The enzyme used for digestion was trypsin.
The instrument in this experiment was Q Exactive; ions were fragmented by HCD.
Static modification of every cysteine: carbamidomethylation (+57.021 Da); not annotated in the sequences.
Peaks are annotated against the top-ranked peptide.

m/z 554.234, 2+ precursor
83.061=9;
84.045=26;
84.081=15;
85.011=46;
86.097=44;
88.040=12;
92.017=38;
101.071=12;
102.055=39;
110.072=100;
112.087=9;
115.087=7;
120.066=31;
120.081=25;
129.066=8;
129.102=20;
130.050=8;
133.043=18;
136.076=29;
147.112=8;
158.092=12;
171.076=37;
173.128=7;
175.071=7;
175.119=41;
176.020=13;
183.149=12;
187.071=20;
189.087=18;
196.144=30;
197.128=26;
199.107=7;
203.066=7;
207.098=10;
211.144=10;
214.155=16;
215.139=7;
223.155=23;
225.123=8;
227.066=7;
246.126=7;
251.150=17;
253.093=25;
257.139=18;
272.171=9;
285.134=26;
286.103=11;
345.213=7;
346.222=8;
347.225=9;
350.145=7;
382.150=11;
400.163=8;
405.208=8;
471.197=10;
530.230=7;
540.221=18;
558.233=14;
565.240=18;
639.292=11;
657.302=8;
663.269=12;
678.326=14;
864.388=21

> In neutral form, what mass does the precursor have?
Result 1106.453 Da; calc: (m/z − 1.00728) × 2.

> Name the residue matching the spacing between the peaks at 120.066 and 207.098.
With a residue mass of 87.032, serine (S) matches the gap of 87.032.

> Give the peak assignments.
imm. E-H2O	84.05
imm. D	88.04
y(1)-H2O	102.06
imm. H	110.07
y(1)	120.07
imm. F	120.08
y(2)-H2O	189.09
y(2)	207.10
a(2)	257.14
b(2)	285.13
b(3)-H2O	382.15
b(3)	400.16
b(4)	471.20
b(5)-H2O	540.22
b(5)	558.23
b(6)-H2O	639.29
b(6)	657.30

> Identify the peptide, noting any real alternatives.
HFDASVEDST
ID confidence: 0.99
Other possibilities: none

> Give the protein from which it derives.
Ribonuclease pancreatic (RNASE1, P07998), residues 147 to 156.

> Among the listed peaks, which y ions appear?
y1 and y2.